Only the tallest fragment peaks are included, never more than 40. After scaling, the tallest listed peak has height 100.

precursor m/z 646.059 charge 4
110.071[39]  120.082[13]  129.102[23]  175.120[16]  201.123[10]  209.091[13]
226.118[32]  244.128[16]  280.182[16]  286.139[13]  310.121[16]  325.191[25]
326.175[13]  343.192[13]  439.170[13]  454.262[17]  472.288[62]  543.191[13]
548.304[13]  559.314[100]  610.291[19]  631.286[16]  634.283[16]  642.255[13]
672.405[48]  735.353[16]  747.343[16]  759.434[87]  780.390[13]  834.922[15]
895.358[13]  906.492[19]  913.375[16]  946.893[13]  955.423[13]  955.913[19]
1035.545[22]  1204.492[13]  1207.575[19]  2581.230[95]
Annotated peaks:
- 110.071: Imm-H
- 120.082: Imm-F
- 175.120: y1+
- 201.123: internal-SI
- 226.118: b2-H2O+
- 244.128: b2+
- 286.139: internal-VEG
- 325.191: b3-H2O+
- 326.175: b3-NH3+
- 343.192: b3+
- 472.288: y4+
- 559.314: y5+
- 610.291: b11-H2O++
- 672.405: y6+
- 759.434: y7+
- 834.922: y15++
- 895.358: b8-H2O+
- 906.492: y8+
- 913.375: b8+
- 946.893: b17-NH3++
- 955.423: b17++
- 1035.545: y9+
- 1207.575: y11+
Leading candidate: DKVEGC(+57.02)SHPVQHGDEFSISPTVR
Assignment confidence: 0.99
Molecular formula: C109H169N33O38S
Theoretical neutral mass: 2580.2027 Da
Intensity explained: 65%
Bonds covered: 11 of 22
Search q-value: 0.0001
Order not fixed by the main ion series: D1-K2, E4-H8, P9-H12, G13-D14, P20-V22

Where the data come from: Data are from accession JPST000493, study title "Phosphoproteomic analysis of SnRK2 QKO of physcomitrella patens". Recorded for this sample: organism: Physcomitrella patens. The protein sample was treated with trypsin for digestion. MS/MS acquired on TripleTOF 5600.